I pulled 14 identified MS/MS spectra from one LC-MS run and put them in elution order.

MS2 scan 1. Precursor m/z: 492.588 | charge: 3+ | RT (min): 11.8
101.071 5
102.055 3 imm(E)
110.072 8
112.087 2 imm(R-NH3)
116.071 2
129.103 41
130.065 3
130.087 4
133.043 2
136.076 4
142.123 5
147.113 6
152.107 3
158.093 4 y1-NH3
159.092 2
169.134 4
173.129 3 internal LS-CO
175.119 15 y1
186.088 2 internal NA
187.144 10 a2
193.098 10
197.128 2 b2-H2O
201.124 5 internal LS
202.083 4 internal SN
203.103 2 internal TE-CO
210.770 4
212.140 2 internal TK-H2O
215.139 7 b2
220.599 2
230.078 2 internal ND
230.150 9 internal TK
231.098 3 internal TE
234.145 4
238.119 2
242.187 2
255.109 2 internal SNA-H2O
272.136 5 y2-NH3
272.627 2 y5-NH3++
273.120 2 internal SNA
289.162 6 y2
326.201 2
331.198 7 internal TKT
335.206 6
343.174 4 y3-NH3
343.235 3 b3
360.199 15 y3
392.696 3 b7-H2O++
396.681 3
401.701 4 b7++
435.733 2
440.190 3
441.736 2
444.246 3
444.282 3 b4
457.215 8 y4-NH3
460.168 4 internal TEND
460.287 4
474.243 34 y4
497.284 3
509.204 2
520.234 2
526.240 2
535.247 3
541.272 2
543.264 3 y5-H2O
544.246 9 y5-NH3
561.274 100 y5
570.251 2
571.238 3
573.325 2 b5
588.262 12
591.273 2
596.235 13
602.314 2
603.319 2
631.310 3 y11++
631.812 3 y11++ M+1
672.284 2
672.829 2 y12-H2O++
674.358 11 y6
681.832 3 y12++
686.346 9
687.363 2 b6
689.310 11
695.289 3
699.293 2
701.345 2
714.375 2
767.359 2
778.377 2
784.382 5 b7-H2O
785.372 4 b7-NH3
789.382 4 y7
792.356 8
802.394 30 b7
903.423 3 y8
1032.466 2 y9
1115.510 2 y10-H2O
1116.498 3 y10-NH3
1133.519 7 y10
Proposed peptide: LTKTENDLSNANR 0.99
Bonds covered: 12 of 12
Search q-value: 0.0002

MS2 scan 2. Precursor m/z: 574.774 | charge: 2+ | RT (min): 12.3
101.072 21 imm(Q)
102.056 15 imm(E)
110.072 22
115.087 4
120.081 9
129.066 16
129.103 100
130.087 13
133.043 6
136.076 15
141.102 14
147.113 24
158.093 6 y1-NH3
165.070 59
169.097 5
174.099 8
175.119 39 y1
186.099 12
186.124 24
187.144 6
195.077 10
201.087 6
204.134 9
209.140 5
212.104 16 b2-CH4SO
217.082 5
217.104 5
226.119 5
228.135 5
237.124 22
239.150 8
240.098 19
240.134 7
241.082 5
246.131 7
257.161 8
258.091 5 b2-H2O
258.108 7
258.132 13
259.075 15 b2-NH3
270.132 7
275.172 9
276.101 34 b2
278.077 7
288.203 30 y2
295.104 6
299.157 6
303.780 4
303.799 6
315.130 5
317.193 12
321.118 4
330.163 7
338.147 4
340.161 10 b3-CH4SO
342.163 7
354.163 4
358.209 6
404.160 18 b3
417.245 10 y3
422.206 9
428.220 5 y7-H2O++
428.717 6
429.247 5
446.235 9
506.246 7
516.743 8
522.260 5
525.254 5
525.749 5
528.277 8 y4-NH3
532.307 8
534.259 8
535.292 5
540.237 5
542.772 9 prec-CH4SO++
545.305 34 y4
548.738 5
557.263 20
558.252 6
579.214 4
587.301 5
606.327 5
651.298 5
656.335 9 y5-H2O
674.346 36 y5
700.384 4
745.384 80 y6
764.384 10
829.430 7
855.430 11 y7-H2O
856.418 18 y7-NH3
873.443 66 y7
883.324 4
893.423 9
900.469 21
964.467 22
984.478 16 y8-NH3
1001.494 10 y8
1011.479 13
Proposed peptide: M(+15.99)QQAEQELR 0.99
Bonds covered: 8 of 8
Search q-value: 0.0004

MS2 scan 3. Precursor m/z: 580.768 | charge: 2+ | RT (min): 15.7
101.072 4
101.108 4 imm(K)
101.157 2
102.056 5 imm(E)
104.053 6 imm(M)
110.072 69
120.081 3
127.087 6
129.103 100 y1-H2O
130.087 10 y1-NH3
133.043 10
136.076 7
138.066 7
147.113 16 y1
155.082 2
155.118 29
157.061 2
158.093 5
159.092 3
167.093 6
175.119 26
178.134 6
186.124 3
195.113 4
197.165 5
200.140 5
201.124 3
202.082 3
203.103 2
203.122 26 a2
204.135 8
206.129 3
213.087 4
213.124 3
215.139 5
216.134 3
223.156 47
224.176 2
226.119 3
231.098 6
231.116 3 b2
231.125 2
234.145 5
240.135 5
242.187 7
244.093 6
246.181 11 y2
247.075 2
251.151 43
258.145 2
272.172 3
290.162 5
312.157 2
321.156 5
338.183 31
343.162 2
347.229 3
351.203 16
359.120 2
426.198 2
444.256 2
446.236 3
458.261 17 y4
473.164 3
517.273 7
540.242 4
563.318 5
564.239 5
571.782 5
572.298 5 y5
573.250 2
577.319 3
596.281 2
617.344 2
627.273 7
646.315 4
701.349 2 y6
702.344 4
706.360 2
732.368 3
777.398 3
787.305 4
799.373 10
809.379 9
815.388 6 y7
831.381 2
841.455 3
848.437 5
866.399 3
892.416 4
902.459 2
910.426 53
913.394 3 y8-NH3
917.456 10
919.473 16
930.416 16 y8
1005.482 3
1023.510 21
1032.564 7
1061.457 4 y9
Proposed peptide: VMDNENPDVK 0.90
Bonds covered: 8 of 9
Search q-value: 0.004
Likely interfering peptide: HLTYENVER (2+, m/z 580.79): 175.119 (y1); 251.151 (b2); 517.273 (y4); 646.315 (y5); 809.379 (y6); 910.426 (y7); 1023.510 (y8)

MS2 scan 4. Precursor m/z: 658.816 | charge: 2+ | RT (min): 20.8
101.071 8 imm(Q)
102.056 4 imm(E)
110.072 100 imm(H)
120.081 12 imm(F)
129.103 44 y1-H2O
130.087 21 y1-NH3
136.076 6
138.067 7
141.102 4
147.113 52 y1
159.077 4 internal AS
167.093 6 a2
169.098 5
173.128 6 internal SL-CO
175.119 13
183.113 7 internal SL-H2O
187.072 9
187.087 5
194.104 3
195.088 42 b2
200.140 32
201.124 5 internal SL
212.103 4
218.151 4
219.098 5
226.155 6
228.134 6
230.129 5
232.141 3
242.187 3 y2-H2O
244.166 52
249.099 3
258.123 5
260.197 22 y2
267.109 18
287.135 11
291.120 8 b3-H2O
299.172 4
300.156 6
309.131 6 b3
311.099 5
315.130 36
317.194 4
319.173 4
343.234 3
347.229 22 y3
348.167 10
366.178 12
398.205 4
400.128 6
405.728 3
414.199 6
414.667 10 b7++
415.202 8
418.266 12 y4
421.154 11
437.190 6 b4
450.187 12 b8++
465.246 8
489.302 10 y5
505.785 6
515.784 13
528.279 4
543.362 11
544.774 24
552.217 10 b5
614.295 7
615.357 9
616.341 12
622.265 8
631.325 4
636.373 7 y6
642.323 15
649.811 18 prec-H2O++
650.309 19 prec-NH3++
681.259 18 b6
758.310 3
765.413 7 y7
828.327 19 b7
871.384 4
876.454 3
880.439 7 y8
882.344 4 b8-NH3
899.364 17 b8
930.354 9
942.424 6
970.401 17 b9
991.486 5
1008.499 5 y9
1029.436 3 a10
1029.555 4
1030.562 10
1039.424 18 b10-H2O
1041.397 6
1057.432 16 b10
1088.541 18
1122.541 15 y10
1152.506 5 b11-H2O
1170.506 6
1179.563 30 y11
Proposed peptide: HGNQDEFAASLK 0.99
Bonds covered: 11 of 11
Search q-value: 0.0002

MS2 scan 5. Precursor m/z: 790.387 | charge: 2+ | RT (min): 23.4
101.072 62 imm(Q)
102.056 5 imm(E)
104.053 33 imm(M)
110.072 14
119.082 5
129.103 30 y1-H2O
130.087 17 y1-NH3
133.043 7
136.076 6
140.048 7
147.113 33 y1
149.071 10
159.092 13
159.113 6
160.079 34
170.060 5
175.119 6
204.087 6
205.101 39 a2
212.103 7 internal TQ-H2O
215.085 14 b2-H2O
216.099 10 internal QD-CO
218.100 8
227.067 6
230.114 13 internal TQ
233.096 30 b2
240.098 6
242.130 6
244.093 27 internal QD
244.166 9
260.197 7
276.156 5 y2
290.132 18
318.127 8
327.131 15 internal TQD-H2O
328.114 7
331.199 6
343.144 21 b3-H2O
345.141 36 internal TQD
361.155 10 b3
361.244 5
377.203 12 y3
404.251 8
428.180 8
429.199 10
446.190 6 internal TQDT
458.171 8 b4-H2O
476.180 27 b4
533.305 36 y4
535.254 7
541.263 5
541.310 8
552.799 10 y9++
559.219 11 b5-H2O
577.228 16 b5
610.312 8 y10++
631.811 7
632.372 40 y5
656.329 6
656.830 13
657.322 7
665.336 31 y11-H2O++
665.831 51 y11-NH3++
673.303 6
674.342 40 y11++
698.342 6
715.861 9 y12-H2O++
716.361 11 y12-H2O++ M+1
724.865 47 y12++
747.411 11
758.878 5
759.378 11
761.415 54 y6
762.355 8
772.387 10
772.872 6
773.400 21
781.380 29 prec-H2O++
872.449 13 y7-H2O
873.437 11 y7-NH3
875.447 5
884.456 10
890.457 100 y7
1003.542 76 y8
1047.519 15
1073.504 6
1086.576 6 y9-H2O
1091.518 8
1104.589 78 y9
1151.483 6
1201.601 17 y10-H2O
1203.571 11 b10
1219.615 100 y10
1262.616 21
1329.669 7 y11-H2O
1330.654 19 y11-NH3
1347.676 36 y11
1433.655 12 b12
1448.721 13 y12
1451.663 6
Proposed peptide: MTQDTLEEVRTEK 0.99
Bonds covered: 12 of 12
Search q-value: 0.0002

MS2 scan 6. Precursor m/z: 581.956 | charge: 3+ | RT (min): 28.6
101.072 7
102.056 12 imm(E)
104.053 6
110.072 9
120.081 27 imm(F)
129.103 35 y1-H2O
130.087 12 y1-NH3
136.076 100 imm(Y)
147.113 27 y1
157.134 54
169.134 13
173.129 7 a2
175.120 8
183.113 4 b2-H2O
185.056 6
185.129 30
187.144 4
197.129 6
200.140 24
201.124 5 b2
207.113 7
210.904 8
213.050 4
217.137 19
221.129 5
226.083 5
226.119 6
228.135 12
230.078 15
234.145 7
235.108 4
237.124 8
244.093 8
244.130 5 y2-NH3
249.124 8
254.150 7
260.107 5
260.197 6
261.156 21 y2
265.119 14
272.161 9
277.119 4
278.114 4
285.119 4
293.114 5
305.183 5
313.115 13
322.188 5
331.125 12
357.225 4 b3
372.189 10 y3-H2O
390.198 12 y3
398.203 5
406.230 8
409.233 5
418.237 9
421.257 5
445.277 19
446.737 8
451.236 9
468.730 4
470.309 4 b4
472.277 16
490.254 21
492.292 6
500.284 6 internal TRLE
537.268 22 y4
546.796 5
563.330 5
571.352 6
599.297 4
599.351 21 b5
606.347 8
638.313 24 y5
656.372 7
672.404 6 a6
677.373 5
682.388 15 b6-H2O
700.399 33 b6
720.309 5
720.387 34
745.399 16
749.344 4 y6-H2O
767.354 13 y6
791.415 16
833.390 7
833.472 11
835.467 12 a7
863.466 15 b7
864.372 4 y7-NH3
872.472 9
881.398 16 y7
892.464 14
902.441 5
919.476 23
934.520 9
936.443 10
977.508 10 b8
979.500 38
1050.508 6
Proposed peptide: VTRLETYNETFENK 0.99
Bonds covered: 12 of 13
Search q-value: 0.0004
Likely interfering peptide: ALSFYHGQIK (2+, m/z 582.32): 185.129 (b2); 260.197 (y2); 272.161 (b3); 445.277 (y4); 745.399 (y6); 892.464 (y7); 979.500 (y8)

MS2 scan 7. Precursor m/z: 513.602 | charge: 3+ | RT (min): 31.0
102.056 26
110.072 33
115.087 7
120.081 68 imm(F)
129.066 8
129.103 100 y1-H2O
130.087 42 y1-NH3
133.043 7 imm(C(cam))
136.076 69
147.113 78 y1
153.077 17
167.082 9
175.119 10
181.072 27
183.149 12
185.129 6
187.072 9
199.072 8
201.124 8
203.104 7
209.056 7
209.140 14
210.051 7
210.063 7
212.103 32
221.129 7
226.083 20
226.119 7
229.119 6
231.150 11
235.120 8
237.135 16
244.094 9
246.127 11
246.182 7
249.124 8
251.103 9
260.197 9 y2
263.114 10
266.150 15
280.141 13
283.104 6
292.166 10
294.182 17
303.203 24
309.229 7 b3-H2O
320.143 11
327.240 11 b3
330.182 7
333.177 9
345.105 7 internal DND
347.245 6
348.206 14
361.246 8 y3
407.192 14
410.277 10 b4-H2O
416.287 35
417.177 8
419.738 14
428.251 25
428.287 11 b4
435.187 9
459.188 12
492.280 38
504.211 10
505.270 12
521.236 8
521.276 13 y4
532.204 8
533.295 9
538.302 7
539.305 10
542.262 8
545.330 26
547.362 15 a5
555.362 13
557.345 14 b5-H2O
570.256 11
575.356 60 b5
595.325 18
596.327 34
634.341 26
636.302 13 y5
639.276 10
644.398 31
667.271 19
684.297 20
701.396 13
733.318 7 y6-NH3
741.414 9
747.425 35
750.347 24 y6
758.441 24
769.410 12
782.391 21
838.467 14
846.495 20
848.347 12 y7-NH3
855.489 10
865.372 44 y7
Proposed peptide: KVVTFVDNDC(+57.02)TLK 0.99
Bonds covered: 10 of 12
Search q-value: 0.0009

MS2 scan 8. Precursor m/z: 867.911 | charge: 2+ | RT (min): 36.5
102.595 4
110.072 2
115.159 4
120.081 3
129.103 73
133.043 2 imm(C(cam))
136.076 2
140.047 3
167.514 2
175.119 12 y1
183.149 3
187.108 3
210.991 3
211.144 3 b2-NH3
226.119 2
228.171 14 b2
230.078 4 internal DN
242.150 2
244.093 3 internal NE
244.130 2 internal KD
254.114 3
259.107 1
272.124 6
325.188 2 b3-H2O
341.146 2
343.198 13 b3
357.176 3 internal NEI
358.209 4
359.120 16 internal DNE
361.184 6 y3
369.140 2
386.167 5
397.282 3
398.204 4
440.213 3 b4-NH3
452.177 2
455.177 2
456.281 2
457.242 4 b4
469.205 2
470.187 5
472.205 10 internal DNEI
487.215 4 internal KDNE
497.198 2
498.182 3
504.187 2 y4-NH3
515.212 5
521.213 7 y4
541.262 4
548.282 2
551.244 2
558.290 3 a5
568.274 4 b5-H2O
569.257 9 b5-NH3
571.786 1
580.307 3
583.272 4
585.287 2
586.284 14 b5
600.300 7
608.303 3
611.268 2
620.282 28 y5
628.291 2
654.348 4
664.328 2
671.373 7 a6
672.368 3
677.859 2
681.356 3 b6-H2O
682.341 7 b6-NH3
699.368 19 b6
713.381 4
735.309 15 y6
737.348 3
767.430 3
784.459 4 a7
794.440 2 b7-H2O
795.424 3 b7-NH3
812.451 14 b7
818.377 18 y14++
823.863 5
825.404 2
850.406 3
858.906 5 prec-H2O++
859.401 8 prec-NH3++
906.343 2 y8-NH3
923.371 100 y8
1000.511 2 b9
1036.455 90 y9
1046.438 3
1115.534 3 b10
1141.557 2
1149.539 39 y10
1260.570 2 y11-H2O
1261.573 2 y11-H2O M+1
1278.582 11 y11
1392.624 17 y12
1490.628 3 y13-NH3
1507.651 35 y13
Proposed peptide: VKDNEIIGMDVC(+57.02)GER 0.99
Bonds covered: 12 of 14
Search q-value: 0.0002

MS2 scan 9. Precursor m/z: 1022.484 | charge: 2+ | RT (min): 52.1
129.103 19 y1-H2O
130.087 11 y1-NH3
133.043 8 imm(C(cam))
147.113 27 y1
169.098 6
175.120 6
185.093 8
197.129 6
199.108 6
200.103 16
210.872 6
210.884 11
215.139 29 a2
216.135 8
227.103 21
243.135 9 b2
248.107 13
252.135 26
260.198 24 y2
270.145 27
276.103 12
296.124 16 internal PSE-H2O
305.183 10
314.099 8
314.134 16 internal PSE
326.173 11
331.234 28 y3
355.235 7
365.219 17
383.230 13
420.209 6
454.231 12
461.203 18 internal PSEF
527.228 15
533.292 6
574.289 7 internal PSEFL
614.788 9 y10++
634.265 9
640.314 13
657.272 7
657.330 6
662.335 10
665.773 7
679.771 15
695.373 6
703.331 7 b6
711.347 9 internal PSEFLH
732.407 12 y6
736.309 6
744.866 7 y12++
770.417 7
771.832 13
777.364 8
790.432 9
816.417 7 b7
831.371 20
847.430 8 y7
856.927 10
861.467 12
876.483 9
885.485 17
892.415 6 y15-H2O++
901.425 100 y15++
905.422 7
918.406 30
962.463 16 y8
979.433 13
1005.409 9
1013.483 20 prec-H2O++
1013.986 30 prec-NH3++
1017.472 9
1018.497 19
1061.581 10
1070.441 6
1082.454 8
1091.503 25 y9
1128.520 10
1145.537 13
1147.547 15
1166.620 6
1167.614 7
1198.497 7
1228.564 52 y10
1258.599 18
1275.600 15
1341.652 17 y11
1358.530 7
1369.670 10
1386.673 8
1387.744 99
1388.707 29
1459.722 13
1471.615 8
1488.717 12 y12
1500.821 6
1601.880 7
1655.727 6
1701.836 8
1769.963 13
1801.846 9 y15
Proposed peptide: EIPSEFLHEDDQC(+57.02)IAIK 0.90
Bonds covered: 11 of 16
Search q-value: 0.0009

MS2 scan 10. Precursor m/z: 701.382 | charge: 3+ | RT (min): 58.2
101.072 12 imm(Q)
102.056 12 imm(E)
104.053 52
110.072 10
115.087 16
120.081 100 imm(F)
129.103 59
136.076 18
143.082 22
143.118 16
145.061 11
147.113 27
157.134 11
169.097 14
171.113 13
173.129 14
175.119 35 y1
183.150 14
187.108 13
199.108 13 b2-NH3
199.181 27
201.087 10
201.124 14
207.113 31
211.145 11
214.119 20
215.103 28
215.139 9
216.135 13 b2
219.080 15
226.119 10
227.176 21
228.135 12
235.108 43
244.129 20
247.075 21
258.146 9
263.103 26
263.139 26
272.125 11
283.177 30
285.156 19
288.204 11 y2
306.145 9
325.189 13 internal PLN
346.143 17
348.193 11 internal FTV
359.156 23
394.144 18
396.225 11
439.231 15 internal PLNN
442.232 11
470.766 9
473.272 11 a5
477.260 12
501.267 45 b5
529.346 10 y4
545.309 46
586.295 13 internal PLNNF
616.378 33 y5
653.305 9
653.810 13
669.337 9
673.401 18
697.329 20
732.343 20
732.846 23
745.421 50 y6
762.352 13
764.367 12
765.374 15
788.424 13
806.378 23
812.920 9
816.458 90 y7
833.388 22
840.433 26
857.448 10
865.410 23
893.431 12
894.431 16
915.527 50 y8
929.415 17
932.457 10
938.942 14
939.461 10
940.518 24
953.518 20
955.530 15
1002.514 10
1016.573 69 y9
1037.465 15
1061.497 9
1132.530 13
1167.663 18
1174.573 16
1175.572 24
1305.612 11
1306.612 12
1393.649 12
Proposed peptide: SKDAVPLNNFTVAESQILR 0.99
Bonds covered: 10 of 18
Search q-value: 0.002

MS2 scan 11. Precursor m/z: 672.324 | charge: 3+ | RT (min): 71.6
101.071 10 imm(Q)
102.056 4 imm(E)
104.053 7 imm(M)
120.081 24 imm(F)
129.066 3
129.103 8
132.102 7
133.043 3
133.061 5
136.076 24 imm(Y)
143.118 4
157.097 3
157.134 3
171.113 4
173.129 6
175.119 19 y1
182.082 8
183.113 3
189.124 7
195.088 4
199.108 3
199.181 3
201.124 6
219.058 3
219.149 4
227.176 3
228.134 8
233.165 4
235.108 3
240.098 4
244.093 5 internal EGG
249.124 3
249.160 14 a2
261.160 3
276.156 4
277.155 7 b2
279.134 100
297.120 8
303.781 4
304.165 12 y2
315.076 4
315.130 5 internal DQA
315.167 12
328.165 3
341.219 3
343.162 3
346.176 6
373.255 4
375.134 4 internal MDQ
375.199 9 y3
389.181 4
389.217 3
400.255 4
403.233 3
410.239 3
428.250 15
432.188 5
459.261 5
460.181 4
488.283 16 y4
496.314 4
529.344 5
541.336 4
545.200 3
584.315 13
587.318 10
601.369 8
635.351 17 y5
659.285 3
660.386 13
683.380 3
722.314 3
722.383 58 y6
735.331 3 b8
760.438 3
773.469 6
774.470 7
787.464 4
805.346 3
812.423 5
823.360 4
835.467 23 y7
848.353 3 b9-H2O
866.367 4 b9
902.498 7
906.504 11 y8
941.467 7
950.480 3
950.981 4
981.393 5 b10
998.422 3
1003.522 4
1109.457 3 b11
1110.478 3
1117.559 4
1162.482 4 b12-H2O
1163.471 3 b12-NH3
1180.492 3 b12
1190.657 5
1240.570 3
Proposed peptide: YIGTEGGGMDQAISFLAER 0.99
Bonds covered: 12 of 18
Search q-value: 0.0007

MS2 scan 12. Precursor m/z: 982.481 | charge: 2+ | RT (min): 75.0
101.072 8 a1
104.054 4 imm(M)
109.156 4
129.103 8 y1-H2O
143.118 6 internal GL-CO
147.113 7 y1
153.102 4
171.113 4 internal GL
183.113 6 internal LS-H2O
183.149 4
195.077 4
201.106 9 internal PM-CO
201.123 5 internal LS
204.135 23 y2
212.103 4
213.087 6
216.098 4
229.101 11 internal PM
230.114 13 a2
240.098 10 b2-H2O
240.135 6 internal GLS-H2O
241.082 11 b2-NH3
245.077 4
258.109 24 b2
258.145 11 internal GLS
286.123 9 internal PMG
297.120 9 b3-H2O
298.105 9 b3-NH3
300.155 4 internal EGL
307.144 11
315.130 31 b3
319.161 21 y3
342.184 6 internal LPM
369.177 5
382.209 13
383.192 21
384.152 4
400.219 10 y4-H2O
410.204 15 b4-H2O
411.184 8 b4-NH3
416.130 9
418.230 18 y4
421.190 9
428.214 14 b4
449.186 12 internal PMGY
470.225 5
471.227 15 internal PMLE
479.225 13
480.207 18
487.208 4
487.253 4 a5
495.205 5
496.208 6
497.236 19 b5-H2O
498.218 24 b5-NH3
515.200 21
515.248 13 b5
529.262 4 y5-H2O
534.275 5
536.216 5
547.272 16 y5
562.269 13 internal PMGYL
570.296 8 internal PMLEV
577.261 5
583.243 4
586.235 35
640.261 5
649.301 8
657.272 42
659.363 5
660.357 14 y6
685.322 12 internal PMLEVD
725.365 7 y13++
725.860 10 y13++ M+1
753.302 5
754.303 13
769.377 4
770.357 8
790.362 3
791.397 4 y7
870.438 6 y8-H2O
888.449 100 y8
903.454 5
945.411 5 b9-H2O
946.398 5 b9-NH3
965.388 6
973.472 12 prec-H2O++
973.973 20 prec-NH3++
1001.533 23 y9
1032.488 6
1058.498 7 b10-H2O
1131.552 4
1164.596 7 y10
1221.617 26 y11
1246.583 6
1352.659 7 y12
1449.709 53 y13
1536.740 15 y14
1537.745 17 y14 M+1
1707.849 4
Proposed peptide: QEGLSPMGYLPMLEVDGK 0.99
Bonds covered: 16 of 17
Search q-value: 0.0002

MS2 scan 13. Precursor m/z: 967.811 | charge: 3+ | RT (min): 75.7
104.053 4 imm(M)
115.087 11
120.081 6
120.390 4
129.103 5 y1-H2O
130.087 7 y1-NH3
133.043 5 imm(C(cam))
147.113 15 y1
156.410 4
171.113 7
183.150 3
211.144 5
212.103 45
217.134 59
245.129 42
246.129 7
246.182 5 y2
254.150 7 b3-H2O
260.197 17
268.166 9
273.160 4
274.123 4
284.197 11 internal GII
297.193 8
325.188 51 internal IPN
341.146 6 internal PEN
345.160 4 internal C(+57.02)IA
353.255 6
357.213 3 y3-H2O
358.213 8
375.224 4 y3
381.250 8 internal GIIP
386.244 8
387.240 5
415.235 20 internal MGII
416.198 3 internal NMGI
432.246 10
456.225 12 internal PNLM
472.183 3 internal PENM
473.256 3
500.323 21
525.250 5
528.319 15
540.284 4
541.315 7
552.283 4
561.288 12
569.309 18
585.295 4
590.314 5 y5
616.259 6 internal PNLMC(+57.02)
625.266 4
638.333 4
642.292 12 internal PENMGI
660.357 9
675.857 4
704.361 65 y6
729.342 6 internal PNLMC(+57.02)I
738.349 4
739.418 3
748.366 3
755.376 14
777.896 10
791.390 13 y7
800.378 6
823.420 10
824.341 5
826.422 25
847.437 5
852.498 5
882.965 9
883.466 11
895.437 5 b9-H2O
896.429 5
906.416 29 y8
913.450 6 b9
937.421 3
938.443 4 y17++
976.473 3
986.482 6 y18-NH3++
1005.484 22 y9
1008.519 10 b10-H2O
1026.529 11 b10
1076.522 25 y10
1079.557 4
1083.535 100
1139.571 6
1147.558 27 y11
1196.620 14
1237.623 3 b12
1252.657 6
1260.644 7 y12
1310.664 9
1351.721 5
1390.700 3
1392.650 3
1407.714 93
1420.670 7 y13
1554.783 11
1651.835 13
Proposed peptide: ATVPENMGIIPNLMC(+57.02)IAAVDSNSQEVK 0.99
Bonds covered: 15 of 26
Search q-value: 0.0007
Likely interfering peptide: LDAGEVVIGDGGFVFALEK (2+, m/z 968.51): 1083.535 (b12); 1139.571 (y11); 1252.657 (y12); 1351.721 (y13)

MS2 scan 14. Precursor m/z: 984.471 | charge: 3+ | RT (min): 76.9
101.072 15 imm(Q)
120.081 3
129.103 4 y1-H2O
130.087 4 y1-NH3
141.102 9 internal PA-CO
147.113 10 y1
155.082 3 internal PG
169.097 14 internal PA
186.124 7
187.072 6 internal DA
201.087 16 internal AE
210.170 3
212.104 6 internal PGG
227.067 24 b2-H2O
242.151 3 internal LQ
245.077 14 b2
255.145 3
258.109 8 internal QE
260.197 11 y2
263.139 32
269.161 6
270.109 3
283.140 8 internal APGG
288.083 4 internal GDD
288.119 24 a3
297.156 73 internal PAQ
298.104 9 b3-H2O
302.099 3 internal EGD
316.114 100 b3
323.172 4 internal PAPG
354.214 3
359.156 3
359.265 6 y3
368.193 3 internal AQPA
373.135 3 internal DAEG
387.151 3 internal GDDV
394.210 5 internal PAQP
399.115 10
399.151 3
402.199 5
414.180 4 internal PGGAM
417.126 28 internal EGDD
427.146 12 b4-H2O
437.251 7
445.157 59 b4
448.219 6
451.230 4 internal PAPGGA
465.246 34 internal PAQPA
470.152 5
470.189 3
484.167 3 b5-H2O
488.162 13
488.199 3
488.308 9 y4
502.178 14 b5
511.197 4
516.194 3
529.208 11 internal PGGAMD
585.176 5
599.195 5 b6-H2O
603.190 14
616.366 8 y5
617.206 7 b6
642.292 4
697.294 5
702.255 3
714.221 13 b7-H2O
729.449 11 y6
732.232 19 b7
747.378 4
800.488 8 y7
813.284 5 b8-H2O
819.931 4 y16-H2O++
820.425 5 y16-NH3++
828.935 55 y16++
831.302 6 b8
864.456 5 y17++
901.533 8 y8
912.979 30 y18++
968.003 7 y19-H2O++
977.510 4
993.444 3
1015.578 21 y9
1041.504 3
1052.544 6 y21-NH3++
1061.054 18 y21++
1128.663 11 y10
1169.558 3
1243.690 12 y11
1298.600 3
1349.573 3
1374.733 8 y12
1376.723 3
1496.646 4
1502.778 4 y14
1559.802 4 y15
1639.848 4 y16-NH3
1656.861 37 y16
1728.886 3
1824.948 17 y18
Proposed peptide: (+42.01)-SDAEGDDVPAQPAPGGAMDINTALQEVLK 0.99
Bonds covered: 24 of 28
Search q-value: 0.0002

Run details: Organism of origin: Actinia fragacea. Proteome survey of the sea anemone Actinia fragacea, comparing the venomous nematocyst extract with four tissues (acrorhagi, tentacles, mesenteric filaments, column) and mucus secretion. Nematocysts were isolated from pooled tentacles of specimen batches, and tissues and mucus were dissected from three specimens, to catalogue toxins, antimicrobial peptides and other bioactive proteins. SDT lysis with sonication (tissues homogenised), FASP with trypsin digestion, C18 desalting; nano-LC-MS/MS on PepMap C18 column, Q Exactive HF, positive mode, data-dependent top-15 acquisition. Sample conditions: extract: SDT buffer protein extract, trypsin digest. Digestion protease: trypsin. These are HCD spectra acquired on Q Exactive HF.